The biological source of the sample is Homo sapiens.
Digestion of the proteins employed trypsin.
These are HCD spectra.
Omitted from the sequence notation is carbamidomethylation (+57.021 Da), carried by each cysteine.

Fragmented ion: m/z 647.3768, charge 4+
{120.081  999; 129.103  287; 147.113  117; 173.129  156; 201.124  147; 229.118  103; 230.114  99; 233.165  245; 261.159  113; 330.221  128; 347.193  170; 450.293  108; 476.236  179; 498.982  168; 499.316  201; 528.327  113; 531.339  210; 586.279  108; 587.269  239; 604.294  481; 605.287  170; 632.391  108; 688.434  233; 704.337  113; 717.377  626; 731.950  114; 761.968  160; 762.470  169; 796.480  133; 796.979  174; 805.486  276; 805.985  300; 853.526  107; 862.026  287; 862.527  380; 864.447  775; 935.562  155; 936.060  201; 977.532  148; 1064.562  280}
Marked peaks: y1 at 147.113, y3 at 347.193, y4 at 476.236, y5 at 604.294, y6 at 717.377, y7 at 864.447, y8 at 977.532, y9 at 1064.562, b4 at 531.339, b5 2+ at 330.221, b11 2+ at 688.434, b12 2+ at 761.968, b13 2+ at 805.486, b14 2+ at 862.026, b15 2+ at 935.562, y1-H2O at 129.103, y5-H2O at 586.279, y5-NH3 at 587.269, b13-H2O 2+ at 796.480, SL-CO internal at 173.129, SL internal at 201.124, TQ internal at 230.114, LF-CO internal at 233.165, LF internal at 261.159, immonium F at 120.081, b12 2+ 13C at 762.470, b13-H2O 2+ 13C at 796.979, b13 2+ 13C at 805.985, b14 2+ 13C at 862.527, b15 2+ 13C at 936.060
Sequence: RFVKKFVKTQLFSLFIQEAEK
Confidence: 0.99
Precursor mass error: +1.8 ppm
Explained intensity: 86%
Bond coverage: 11 of 20
From protein: DENN domain-containing protein 2D (DENND2D, Q9H6A0)
Precursor neutral mass: 2585.478 Da
Stretches of unproven order: R1-K4, F6-L11, A19-E20